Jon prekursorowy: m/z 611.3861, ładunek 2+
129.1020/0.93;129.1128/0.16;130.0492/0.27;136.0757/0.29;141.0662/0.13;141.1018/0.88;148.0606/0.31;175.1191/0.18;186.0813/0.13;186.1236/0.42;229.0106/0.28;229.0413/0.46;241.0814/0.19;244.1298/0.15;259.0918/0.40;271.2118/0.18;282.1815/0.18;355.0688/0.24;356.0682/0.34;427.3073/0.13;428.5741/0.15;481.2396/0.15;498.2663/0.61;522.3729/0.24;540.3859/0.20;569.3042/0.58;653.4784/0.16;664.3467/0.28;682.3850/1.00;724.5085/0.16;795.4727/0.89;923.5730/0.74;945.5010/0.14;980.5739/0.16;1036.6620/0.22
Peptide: [Carbamidomethyl]-KIKIIAPPER (75%); or K[Carbamidomethyl]IKIIAPPER (15%)
The site of the modification is ambiguous.
Precursor neutral mass: 1220.758 Da
Interpreted peaks (best match):
175.1191,y1
498.2663,y4
569.3042,y5
682.3850,y6
795.4727,y7
923.5730,y8
1036.6620,y9
186.1236,b1
427.3073,b3
540.3859,b4
653.4784,b5
724.5085,b6
481.2396,y4-NH3
282.1815,b2-NH3
522.3729,b4-H2O
271.2118,a2
129.1128,imm R

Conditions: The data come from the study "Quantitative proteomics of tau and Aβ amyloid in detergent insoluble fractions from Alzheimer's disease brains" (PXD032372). Sample source (organism): Homo sapiens. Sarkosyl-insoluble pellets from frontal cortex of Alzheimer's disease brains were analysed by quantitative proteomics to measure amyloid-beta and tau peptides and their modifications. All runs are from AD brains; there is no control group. The peptides result from digestion with Lys-N. Spectra were acquired by HCD fragmentation; the instrument was Orbitrap Eclipse.